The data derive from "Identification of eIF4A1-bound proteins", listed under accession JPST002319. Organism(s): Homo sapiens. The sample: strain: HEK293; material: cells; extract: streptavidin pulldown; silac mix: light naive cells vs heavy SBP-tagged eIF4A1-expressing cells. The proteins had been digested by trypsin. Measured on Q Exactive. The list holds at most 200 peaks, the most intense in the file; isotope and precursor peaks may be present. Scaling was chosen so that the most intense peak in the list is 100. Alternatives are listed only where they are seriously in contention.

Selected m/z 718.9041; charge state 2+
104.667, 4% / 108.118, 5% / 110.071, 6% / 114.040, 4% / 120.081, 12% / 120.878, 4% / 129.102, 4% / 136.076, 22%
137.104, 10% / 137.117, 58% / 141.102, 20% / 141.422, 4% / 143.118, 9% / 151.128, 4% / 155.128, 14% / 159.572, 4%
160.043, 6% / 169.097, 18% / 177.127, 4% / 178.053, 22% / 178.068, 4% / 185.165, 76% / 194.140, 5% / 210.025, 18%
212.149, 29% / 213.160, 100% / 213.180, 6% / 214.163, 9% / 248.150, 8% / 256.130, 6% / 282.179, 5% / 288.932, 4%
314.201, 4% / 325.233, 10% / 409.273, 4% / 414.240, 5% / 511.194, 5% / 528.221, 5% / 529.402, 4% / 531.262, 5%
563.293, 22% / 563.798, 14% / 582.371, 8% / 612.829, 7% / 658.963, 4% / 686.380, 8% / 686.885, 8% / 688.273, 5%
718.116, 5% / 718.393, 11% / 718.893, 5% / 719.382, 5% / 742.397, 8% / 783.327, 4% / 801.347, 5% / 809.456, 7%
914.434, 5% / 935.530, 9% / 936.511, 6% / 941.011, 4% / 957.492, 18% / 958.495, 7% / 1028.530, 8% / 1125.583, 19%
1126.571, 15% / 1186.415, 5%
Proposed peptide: LVVPASQC(cam)GSLIGK(+8), 99%
Mods: carbamidomethylation on C8 and a heavy SILAC label on K14; Formula: C56[13C]6H109N15[15N]2O19S; Intensity explained: 59%; Observed mass: 1435.794 Da; Residues whose order the peaks leave open: L1-V2, S6-Q7, G9-L11
Fragment annotation: 137.117 is y1-H2O, 141.102 is int. PA-CO, 155.128 is y1, 169.097 is int. PA, 185.165 is a2, 194.140 is y2-H2O, 212.149 is y2, 213.160 is b2, 214.163 is b2 M+1, 256.130 is int. PAS, 325.233 is y3, 563.293 is y11(2+), 563.798 is y11(2+) M+1, 582.371 is y6, 612.829 is y12(2+), 742.397 is y7, 957.492 is y9, 958.495 is y9 M+1, 1028.530 is y10, 1125.583 is y11